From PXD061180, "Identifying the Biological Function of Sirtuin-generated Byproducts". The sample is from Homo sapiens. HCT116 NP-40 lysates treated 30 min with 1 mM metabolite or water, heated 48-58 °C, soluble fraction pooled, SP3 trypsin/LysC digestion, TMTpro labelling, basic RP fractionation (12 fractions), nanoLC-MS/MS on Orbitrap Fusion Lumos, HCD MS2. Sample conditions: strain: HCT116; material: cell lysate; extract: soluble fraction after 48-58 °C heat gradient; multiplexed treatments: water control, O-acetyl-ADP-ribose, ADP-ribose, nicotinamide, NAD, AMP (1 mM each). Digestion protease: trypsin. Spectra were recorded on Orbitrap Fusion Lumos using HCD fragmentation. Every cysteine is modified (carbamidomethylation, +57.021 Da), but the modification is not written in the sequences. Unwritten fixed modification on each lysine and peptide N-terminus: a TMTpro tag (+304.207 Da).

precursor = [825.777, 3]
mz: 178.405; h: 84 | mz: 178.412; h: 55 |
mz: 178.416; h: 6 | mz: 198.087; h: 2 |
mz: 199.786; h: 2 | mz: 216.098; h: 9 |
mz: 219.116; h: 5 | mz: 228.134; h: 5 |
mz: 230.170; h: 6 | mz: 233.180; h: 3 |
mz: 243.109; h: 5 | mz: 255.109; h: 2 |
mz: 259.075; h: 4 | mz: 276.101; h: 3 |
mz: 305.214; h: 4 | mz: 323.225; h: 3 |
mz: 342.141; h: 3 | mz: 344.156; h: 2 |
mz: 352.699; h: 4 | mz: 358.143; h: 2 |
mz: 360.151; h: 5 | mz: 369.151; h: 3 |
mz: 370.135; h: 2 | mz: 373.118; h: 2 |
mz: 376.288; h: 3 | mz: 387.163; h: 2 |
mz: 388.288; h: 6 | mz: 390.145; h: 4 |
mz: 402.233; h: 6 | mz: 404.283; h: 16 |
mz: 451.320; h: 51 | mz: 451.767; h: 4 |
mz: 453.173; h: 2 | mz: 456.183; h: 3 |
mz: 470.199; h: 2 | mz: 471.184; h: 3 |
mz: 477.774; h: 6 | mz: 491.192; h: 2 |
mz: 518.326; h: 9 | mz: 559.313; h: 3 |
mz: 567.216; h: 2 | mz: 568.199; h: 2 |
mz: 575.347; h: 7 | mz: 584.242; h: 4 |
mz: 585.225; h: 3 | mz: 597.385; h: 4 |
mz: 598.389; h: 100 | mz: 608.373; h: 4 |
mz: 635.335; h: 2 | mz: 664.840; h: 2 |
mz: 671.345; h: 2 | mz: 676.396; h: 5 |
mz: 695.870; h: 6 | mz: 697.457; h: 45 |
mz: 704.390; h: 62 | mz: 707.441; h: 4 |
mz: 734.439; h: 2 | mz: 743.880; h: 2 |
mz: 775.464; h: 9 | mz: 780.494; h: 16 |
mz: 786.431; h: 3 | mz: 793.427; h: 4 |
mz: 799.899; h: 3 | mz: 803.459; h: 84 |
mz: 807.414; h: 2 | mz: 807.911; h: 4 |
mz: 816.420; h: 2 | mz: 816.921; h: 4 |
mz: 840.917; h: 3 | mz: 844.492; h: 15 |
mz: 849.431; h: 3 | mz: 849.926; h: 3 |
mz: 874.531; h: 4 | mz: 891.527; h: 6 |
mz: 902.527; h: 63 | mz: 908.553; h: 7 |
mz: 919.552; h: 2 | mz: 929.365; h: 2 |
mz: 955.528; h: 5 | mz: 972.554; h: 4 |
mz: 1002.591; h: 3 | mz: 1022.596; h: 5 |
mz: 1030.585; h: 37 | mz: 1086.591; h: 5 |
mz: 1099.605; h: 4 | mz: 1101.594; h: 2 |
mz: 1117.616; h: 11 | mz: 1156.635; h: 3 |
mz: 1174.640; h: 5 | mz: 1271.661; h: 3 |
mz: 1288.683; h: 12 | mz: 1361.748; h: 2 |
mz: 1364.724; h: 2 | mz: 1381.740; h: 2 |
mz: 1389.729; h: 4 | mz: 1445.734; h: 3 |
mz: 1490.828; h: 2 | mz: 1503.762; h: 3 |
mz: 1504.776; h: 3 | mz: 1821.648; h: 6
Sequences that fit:
1. VNGEVVQSGNTNQM[+15.9949]VFK (confidence 0.99)
Mods: oxidation on M14
Elemental formula: C94[13C]14H177N25[15N]4O34S
Bonds covered: 16 of 16
Protein: Oxaloacetate tautomerase FAHD2A, mitochondrial (FAHD2A, Q96GK7)
Protein's organism: Homo sapiens
Measured neutral mass: 2474.309 Da
Order taken from the database: none
Matched peaks: 451.320 y(1); 598.389 y(2); 697.457 y(3); 844.492 y(4); 972.554 y(5); 1086.591 y(6); 1445.734 y(10); 404.283 b(1); 518.326 b(2); 575.347 b(3); 704.390 b(4); 803.459 b(5); 902.527 b(6); 1030.585 b(7); 1117.616 b(8); 1174.640 b(9); 1288.683 b(10); 1389.729 b(11); 1503.762 b(12); 780.494 y(4)-CH4SO; 908.553 y(5)-CH4SO; 955.528 y(5)-NH3; 1022.596 y(6)-CH4SO; 671.345 y(9)-NH3++; 1381.740 y(10)-CH4SO; 786.431 b(5)-NH3; 1099.605 b(8)-H2O; 1156.635 b(9)-H2O; 1271.661 b(10)-NH3; 376.288 a(1); 676.396 a(4); 775.464 a(5); 874.531 a(6); 1002.591 a(7); 198.087 internal QS-H2O; 216.098 internal QS; 228.134 internal VQ; 243.109 internal NQ; 276.101 internal QM[+15.9949]; 344.156 internal TNQ; 360.151 internal SGNT; 387.163 internal QSGN; 390.145 internal NQM[+15.9949]; 491.192 internal TNQM[+15.9949]; 305.214 tag ion; 1504.776 b(12) 13C